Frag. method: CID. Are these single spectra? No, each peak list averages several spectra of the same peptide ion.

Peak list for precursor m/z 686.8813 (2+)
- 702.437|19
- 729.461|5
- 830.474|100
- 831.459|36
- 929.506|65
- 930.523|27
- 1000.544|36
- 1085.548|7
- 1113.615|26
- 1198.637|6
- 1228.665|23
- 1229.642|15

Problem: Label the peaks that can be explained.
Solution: 929.506 [y8]; 930.523 [y8 iso1]; 1000.544 [y9]; 1085.548 [b9]; 1113.615 [y10]; 1198.637 [b10]

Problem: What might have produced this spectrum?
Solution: (+144.10)-DLAVEGNEIIR, probability 0.99